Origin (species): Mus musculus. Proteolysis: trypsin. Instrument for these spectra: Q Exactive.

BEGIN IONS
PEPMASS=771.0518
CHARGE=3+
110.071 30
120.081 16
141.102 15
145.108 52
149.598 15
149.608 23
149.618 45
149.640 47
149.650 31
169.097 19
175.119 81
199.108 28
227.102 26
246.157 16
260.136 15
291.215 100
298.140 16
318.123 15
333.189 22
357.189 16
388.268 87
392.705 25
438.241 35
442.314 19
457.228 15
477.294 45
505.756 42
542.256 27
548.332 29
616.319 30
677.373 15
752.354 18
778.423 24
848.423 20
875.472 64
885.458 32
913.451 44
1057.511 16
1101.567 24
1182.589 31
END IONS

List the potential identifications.
(itraq4)-RGEEPAEPAEPEPTEAWK(itraq4)
How sure: confident
Also possible: none close

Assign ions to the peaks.
291.215 y1+ | 477.294 y2+ | 548.332 y3+ | 677.373 y4+ | 778.423 y5+ | 875.472 y6+ | 438.241 y6++ | 1101.567 y8+ | 848.423 y14++ | 616.319 b4+ | 357.189 b5++ | 392.705 b6++ | 913.451 b7+ | 457.228 b7++ | 505.756 b8++ | 885.458 a7+ | 141.102 internal PA-CO | 169.097 internal PA | 199.108 internal PT | 227.102 internal EP | 298.140 internal EPA | 145.108 cleaved tag